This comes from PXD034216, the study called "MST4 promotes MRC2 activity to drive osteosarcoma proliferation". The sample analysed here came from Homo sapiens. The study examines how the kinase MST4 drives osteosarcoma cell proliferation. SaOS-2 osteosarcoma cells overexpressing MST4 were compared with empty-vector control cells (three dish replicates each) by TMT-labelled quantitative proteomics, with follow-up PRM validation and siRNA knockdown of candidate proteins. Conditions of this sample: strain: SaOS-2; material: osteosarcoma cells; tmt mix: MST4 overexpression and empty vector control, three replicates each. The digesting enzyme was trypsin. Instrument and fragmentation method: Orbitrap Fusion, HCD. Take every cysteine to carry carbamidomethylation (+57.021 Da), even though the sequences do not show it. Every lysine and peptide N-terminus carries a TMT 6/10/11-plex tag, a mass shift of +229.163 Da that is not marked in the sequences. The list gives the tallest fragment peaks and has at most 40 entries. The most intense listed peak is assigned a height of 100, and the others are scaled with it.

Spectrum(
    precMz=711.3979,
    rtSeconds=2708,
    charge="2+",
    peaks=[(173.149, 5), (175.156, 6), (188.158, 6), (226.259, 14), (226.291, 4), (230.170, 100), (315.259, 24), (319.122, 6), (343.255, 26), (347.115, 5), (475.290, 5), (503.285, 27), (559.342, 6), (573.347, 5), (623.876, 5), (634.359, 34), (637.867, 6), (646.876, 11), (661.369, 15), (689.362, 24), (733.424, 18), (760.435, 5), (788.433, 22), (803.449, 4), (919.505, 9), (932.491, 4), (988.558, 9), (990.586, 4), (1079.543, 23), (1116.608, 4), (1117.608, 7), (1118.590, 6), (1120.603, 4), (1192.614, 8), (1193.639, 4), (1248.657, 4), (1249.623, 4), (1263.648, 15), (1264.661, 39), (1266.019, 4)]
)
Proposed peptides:
#1 ICWVKEE, 99%
Modifications: only the fixed ones
Molecular formula: C59[13C]8H106N12[15N]2O17S
Precursor mass error: +1.6 ppm
Intensity explained: 67%
Backbone bonds with an ion: 6 of 6
Protein's organism: Homo sapiens
Neutral mass: 1420.781 Da
Peak labels: 634.36 -> y_3 | 733.42 -> y_4 | 919.51 -> y_5 | 1079.54 -> y_6 | 343.26 -> b_1 | 503.29 -> b_2 | 689.36 -> b_3 | 788.43 -> b_4 | 573.35 -> b_5^2 | 637.87 -> b_6^2 | 315.26 -> a_1 | 475.29 -> a_2 | 661.37 -> a_3 | 760.44 -> a_4 | 319.12 -> internal-CW-28 | 347.12 -> internal-CW | 230.17 -> tag ion